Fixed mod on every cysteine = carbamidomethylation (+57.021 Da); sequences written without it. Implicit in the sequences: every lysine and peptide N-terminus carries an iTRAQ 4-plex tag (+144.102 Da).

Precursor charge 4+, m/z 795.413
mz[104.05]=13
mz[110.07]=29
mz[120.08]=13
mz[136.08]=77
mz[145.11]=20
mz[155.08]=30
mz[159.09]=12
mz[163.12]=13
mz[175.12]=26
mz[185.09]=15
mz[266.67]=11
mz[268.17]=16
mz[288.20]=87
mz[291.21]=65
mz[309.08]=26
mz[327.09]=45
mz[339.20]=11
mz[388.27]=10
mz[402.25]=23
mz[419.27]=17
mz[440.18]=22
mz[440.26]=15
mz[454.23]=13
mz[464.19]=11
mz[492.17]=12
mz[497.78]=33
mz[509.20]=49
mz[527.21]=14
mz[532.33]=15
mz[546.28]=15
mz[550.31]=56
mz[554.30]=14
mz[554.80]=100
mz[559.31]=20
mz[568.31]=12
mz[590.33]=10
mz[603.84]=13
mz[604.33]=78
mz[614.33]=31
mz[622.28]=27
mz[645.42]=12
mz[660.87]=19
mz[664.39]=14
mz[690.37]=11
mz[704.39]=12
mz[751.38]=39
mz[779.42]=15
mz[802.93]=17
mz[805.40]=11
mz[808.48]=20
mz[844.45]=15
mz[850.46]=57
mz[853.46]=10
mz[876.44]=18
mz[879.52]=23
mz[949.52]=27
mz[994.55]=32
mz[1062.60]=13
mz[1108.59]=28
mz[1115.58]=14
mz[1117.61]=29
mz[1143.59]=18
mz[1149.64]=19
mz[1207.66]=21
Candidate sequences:
1) KDLYANTVLSGGTTM[Oxidation]YPGIADRMQK, probability 0.45
2) KDLYANTVLSGGTTM[Oxidation]YPGLADRMQK, probability 0.45
Mass alone cannot separate the I and L versions.
Observed mass: 3177.623 Da
Ion assignments for the leading candidate:
104.05 → immonium M
136.08 → immonium Y
145.11 → tag ion
266.67 → b2++
268.17 → internal PGI
291.21 → y1+
339.20 → internal PGIA
402.25 → y2-NH3+
419.27 → y2+
440.26 → b5++
454.23 → internal PGIAD
532.33 → b2+
550.31 → y3+
645.42 → b3+
779.42 → parent-CH4SO++++
808.48 → b4+
879.52 → b5+
1062.60 → y8+

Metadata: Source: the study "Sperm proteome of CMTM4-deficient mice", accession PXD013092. Sample source (organism): Mus musculus. Enzymatic digestion was performed using trypsin. Acquisition was done on Q Exactive.